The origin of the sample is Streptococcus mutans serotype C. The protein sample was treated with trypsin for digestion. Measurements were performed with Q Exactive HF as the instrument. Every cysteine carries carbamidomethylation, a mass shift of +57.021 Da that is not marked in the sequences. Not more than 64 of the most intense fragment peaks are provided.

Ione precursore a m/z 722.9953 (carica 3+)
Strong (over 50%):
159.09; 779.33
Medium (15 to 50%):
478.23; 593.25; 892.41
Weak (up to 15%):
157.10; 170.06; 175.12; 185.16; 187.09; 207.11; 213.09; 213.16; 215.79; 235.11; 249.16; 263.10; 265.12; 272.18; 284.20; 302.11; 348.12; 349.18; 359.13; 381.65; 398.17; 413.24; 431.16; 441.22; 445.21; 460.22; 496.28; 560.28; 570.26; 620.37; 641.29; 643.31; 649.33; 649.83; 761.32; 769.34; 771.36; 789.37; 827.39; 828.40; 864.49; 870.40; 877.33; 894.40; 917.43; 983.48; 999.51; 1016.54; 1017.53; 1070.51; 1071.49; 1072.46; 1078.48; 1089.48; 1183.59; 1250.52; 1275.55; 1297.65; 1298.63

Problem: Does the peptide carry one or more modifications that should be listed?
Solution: Yes, oxidation on M5.

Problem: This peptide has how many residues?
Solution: Residue count: 18.

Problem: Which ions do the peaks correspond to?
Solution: 779.33 [y6]; 159.09 [immonium W]; 593.25 [y5]; 478.23 [y4]; 892.41 [y7]; 1089.48 [b10]; 185.16 [a2]; 1078.48 [y8]; 349.18 [y3]; 213.16 [b2]; 175.12 [y1]; 1250.52 [y10]; 381.65 [y6-NH3 2+]; 917.43 [b8]; 1071.49 [b10-H2O]; 771.36 [b7-H2O]; 348.12 [internal AEM[Oxidation]]; 413.24 [b4]; 302.11 [internal DW]; 460.22 [y4-H2O]; 560.28 [b5]; 789.37 [b7]; 1275.55 [b11]; 1072.46 [b10-NH3]; 643.31 [b6-H2O]; 761.32 [y6-H2O]; 496.28 [b5-CH4SO]; 284.20 [b3]; 359.13 [internal GDW]

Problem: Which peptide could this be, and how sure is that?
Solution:
1) VLAEM[Oxidation]TQQGDWIWDESSR - 99%

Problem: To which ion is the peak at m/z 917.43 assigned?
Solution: The identity of the m/z 917.43 peak is b8: the first 8 residues (VLAEMTQQ), charge 1+.

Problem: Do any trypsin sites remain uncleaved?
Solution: Missed cleavages: none.